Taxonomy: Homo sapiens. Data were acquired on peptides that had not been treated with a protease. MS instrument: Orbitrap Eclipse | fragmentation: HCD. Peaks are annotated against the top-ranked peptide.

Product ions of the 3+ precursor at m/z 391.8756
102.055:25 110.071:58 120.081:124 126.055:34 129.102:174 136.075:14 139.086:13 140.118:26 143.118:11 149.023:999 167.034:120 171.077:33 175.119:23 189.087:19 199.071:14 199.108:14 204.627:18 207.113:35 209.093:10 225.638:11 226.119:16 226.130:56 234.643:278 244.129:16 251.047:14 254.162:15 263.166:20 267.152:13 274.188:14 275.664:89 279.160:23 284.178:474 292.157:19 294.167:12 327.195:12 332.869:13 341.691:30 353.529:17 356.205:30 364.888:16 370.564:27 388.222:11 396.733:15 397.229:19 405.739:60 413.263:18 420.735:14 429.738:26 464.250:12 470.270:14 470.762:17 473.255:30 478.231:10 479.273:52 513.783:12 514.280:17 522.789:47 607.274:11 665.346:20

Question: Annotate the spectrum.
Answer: 274.19 -> y2 +RV, 284.18 -> y4 2+ +HR, 341.69 -> y5 2+ +D, 405.74 -> y6 2+ +K, 479.27 -> y7 2+ +F, 522.79 -> y8 2+ +S, 607.27 -> b5, 413.26 -> y3-NH3, 275.66 -> y4-NH3 2+, 665.35 -> y5-NH3, 396.73 -> y6-H2O 2+, 397.23 -> y6-NH3 2+, 470.27 -> y7-H2O 2+, 470.76 -> y7-NH3 2+, 513.78 -> y8-H2O 2+, 514.28 -> y8-NH3 2+, 199.07 -> b2-H2O, 102.06 -> a1, 189.09 -> a2, 478.23 -> int(SFKD), 110.07 -> imm. H, 120.08 -> imm. F

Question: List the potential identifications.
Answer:
#1 ESFKDHRRV	99%